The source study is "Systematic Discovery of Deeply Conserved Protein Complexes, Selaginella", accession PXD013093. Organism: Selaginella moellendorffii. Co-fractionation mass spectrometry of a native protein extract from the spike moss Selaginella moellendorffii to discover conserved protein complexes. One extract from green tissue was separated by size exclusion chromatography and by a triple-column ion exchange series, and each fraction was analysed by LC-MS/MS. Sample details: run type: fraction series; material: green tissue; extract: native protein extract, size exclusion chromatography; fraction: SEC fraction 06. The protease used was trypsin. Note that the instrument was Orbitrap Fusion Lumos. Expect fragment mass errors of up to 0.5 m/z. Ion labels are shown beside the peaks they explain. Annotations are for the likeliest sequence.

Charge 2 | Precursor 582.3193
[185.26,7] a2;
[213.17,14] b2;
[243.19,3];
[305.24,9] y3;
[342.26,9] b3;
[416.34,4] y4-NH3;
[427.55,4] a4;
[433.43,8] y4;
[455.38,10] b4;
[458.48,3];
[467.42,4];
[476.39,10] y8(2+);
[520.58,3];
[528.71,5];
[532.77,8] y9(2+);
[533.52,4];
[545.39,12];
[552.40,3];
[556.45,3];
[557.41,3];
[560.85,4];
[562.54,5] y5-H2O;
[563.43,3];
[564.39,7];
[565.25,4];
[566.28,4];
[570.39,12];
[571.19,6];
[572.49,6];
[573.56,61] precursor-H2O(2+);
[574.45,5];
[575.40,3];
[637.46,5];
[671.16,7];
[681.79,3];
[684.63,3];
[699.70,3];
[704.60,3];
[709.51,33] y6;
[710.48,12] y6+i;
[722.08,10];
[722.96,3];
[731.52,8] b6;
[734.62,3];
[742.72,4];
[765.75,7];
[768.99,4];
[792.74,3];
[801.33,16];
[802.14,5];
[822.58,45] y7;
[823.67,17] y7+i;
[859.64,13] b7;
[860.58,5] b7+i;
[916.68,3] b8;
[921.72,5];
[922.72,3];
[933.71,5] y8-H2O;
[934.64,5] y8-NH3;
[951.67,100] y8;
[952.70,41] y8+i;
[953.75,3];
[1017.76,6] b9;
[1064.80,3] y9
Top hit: VLELEFQGTK (99%)
Modifications: none
Formula: C53H86N12O17
Theoretical neutral mass: 1162.6234 Da
Error: +0.6 ppm
Cleavages seen: 8 of 9
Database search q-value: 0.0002
Observed mass: 1162.624 Da